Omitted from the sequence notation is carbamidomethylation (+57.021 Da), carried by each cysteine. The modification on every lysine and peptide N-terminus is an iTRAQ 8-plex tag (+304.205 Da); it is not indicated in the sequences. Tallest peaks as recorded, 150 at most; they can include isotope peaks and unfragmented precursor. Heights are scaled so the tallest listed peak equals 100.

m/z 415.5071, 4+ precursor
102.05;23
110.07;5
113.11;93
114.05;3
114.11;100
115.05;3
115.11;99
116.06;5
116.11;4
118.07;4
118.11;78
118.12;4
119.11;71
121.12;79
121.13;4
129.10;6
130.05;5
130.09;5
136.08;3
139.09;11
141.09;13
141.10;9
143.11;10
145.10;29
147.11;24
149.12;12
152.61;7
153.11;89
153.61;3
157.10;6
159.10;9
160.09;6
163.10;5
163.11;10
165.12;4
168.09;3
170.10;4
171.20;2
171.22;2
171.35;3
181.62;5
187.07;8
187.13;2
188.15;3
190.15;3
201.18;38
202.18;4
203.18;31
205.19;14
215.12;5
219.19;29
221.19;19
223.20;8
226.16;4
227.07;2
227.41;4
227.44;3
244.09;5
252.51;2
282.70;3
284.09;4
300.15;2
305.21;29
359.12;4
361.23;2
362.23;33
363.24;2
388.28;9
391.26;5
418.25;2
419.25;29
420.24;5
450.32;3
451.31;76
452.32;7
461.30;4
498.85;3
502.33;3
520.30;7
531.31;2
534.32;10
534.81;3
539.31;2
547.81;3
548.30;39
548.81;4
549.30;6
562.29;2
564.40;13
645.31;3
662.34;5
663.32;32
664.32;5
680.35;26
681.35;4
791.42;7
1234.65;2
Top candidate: GGEDKLK
How sure: near certain
PTMs: only the fixed ones
Calculated mass: 1658.0131 Da
Precursor mass error: -8.3 ppm
Precursor neutral mass: 1657.999 Da
Fragment matches:
immonium E: 102.05
reporter: 113.11
reporter: 114.11
reporter: 115.11
reporter: 116.11
reporter: 118.11
reporter: 118.12
reporter: 119.11
reporter: 121.12
y1++: 226.16
y2++: 282.70
intact tag: 305.21
b1: 362.23
a2: 391.26
b2: 419.25
y1: 451.31
y1 M+1: 452.32
y3++: 498.85
a3: 520.30
y2: 564.40
b4-H2O: 645.31
b4: 663.32
b4 M+1: 664.32

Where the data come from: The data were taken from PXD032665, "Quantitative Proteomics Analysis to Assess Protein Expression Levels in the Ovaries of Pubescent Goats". Species sampled: Capra hircus. Recorded for this sample: strain: Anhui white goat; material: ovary; itraq mix: prepubertal and pubertal ovaries. The enzyme used for digestion was trypsin. Instrument = Q Exactive HF.